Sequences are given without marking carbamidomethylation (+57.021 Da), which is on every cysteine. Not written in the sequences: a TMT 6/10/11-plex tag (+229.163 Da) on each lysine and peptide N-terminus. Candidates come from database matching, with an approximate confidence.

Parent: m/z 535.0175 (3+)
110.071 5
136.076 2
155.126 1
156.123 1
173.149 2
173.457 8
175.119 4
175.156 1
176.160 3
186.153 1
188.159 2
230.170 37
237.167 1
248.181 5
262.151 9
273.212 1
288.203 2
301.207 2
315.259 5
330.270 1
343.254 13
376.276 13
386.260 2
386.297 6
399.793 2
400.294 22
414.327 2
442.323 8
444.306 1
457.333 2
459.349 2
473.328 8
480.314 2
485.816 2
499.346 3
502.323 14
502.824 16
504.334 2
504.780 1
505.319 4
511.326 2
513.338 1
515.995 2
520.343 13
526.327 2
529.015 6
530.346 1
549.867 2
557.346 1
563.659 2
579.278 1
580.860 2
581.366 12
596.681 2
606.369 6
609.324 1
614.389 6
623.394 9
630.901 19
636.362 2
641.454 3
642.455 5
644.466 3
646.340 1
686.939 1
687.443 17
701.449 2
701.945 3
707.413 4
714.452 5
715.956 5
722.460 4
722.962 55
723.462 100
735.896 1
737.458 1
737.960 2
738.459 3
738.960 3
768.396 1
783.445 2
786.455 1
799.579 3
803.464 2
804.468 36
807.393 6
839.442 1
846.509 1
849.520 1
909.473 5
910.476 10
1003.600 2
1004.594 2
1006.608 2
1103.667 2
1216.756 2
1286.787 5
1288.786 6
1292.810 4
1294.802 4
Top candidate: LVKPTTEK (prob. 0.99)
Modified residues: only the fixed ones; Formula: C65[13C]12H134N13[15N]3O19; Theoretical neutral mass: 1602.0325 Da; Mass error: -1.1 ppm; Matched intensity: 32%; Backbone bonds with an ion: 7 of 7; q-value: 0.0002; Protein: Ubiquitin-like modifier-activating enzyme 6 (UBA6, A0AVT1); Order not shown by the fragments: none
Matched peaks:
- whole tag, 230.170
- a1, 315.259
- b1, 343.254
- y1, 376.276
- b3++, 400.294
- a2, 414.327
- b2, 442.323
- b5++, 499.346
- y2, 505.319
- precursor-H2O+++, 529.015
- b6++, 549.867
- y6++, 581.366
- y3, 606.369
- b7++, 614.389
- y7++, 630.901
- y4, 707.413
- y5-H2O, 786.455
- b3, 799.579
- y5, 804.468

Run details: Sample origin: Homo sapiens. The protease here was trypsin. Fragmentation: HCD; instrument: Orbitrap Fusion.